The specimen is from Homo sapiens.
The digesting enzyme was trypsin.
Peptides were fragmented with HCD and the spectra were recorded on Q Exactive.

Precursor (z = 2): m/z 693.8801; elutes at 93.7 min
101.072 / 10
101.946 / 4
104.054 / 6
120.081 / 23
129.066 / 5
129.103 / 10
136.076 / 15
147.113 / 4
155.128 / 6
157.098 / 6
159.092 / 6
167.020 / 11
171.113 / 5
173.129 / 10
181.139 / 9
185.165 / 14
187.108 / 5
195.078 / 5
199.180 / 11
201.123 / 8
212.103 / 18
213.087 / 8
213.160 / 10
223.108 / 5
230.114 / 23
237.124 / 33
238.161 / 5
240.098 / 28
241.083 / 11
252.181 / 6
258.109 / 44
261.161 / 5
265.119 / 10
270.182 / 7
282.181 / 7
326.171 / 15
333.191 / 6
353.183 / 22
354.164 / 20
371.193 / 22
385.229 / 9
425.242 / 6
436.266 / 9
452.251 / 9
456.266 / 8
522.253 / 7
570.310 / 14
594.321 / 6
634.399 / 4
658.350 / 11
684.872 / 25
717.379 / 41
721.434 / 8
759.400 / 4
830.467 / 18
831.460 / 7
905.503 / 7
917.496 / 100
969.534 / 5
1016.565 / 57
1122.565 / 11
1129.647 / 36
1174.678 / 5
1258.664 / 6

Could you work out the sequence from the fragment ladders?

In neutral form, the 2+ precursor at m/z 693.8801 has a mass of 1385.746 Da.

y ions in order from the C-terminus, measured from water plus a proton (19.018):
y1 181.139: +162.121 = R(+6.02)
y2 238.161: +57.022 = G
y3 385.229: +147.068 = F
y4 456.266: +71.037 = A
y5 570.310: +114.044 = N
y6 717.379: +147.069 = F
y7 830.467: +113.088 = L/I
y8 917.496: +87.029 = S
y9 1016.565: +99.069 = V
y10 1129.647: +113.082 = L/I
From the final y ion to the whole peptide (MH+): 257.11 = possibly A + W, or E + Q (order not shown)

b ladder from the N-terminus, baseline proton = 1.007:
b2 258.109: +257.102 = possibly A + W, or E + Q (order not shown)
b3 371.193: +113.084 = L/I

Together the steps give [257.102]LVSLFNAFGR[Label:13C(6)], with each open stretch written as its mass. I and L are not distinguished.

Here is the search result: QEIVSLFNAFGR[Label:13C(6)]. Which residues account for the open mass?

257.102 Da is QE, whose residues add up to 257.101.
Total: 1385.740 Da calculated, 1385.746 Da from the precursor.

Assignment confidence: confident
Peak assignments:
917.496: y8+
1016.565: y9+
258.109: b2+
717.379: y6+
1129.647: y10+
240.098: b2-H2O+
684.872: prec-H2O++
230.114: a2+
120.081: imm(F)
353.183: b3-H2O+
371.193: b3+
354.164: b3-NH3+
830.467: y7+
185.165: internal IV-CO
570.310: y5+
241.083: b2-NH3+
101.072: a1+
173.129: internal SL-CO
213.160: internal IV
385.229: y3+
452.251: b4-H2O+
181.139: y1+
456.266: y4+
201.123: internal SL
187.108: internal VS
238.161: y2+
261.161: internal LF